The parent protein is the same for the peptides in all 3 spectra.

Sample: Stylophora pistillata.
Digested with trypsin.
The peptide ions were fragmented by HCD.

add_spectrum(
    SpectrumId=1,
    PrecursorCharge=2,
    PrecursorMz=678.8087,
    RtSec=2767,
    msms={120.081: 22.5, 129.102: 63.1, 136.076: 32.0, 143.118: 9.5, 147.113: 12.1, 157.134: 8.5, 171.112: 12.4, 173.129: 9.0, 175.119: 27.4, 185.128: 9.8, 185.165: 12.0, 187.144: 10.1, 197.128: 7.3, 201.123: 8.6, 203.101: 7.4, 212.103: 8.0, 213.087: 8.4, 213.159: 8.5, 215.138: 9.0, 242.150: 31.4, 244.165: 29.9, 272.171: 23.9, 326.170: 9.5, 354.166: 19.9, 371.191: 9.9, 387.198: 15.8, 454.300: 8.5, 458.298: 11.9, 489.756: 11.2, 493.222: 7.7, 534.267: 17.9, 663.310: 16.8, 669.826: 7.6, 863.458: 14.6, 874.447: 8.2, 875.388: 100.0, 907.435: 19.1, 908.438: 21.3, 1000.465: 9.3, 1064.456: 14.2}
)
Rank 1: [Gln->pyro-Glu]-QELQPDEFPDR (secure, 99%)
Peak identities: 120.081 F immonium, 175.119 y1, 213.087 a2, 326.170 a3, 354.166 b3, 371.191 int. ELQ, 387.198 y3, 493.222 y8-H2O^2, 534.267 y4, 663.310 y5, 875.388 y7

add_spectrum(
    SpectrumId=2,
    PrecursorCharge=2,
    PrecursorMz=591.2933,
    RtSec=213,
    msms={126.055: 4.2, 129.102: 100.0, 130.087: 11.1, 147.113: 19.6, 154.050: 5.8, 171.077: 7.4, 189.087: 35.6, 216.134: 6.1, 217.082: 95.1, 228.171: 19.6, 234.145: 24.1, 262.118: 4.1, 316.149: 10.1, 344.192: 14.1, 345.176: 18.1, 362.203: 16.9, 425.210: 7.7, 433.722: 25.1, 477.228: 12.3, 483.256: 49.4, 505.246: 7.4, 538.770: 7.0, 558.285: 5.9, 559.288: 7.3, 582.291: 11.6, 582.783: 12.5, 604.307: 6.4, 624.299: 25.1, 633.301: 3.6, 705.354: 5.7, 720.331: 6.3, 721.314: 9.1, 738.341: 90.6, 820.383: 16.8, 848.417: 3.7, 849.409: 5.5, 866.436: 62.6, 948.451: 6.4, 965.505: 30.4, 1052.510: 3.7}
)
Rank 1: SEVKNFDQSK (secure, 99%)
Peak identities: 129.102 y1-H2O, 130.087 y1-NH3, 147.113 y1, 189.087 a2, 216.134 y2-H2O, 217.082 b2, 228.171 int. VK, 234.145 y2, 262.118 int. NF, 316.149 b3, 344.192 y3-H2O, 345.176 y3-NH3, 362.203 y3, 425.210 y7-NH3^2, 433.722 y7^2, 477.228 y4, 483.256 y8^2, 538.770 y9-H2O^2, 558.285 b5, 582.291 precursor-H2O^2, 582.783 precursor-NH3^2, 624.299 y5, 705.354 b6, 720.331 y6-H2O, 721.314 y6-NH3, 738.341 y6, 820.383 b7, 849.409 y7-NH3, 866.436 y7, 965.505 y8

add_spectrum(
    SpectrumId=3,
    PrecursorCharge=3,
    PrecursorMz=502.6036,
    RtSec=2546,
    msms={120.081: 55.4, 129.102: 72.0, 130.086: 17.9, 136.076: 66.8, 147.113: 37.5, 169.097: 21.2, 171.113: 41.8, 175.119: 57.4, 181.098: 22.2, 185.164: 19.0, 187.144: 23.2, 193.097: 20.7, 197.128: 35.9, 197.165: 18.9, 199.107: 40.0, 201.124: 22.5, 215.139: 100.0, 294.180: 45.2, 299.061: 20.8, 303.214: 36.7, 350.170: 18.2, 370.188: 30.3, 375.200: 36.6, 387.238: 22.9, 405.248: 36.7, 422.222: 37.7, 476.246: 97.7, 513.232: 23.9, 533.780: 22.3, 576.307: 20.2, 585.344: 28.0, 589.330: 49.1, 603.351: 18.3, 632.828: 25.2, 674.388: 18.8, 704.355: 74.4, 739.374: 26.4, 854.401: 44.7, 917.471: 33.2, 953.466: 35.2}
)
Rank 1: KYLPTAQDLTAER (secure, 99%)
Peak identities: 136.076 Y immonium, 175.119 y1, 375.200 y3, 387.238 b3-H2O, 405.248 b3, 476.246 y4, 513.232 int. PTAQD, 585.344 b5-H2O, 589.330 y5, 603.351 b5, 674.388 b6, 704.355 y6, 917.471 b8
Probable second peptide in the scan: EIPTIVDYGTDKR (3+, m/z 502.94): 303.214 y2, 576.307 y5, 739.374 y6, 854.401 y7, 953.466 y8

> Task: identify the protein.
Thymosin beta-4 (tmsb4, A0A2B4SEM4).

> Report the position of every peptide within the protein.
QELQPDEFPDR (38-48), SEVKNFDQSK (49-58), KYLPTAQDLTAER (182-194).

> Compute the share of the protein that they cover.
That is 34 of 505 residues, so 7%.